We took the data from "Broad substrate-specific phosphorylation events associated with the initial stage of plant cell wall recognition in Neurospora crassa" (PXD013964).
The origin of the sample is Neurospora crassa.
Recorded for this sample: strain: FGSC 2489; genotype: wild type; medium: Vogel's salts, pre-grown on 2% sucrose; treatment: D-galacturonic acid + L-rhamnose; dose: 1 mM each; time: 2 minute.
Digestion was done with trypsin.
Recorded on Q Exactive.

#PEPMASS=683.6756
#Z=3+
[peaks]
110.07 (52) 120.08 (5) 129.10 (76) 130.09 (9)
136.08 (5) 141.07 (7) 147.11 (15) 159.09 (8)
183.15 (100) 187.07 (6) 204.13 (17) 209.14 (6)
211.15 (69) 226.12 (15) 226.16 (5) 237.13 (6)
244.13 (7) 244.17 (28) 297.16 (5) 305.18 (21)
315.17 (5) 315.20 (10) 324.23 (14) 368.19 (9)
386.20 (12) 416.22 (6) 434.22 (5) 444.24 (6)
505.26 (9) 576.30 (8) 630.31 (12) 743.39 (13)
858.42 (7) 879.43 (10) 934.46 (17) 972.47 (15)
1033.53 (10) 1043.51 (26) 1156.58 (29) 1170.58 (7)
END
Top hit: ADKAADVAHHVTAWAAETGK
P(correct): 99%
Calculated mass: 2048.0076 Da
Mass error: -1.3 ppm
Explained intensity: 45%
Cleavages seen: 12 of 19
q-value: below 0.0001
Neutral mass: 2048.005 Da
Order not shown by the fragments: A1-D2, A5-H9, T12-W14
Fragment annotation: 110.07 Imm-H | 129.10 y1-18 | 130.09 y1-17 | 147.11 y1 | 159.09 Imm-W | 187.07 b2 | 204.13 y2 | 244.13 y5-18^2 | 297.16 b3-18 | 305.18 y3 | 315.17 b3 | 368.19 b4-18 | 386.20 b4 | 416.22 y4-18 | 434.22 y4 | 505.26 y5 | 576.30 y6 | 879.43 b9 | 934.46 y9 | 1033.53 y10 | 1170.58 y11